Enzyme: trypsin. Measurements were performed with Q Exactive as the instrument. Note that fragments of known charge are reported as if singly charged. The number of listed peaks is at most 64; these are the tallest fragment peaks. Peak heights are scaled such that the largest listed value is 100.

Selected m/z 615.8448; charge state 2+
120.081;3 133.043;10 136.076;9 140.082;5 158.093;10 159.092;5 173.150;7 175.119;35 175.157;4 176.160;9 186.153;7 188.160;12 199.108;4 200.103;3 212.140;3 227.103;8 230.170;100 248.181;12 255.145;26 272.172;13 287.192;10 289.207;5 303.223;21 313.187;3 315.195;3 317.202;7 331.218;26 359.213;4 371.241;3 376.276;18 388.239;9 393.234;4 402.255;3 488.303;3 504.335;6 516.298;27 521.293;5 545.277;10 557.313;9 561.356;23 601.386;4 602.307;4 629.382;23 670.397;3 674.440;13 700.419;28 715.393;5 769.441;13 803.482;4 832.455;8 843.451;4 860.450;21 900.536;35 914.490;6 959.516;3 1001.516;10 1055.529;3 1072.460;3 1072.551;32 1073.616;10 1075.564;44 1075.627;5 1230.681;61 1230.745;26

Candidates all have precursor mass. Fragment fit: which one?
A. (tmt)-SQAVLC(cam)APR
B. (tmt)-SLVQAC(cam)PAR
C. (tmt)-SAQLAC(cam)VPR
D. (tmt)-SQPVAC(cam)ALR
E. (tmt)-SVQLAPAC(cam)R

C - (tmt)-SAQLAC(cam)VPR. b and y ions matched to peaks: 7 for A, 3 for B, 14 for C, 3 for D and 3 for E.

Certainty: very strong
What each peak is:
133.043  imm. C(cam)
158.093  y1-17
175.119  y1
230.170  whole tag
255.145  y2-17
272.172  y2
289.207  a1
313.187  int. AQL
317.202  b1
371.241  y3
388.239  b2
488.303  a3
516.298  b3
601.386  a4
602.307  y5
629.382  b4
700.419  b5
715.393  y6
832.455  a6
843.451  y7
860.450  b6
914.490  y8
959.516  b7
1230.681  parent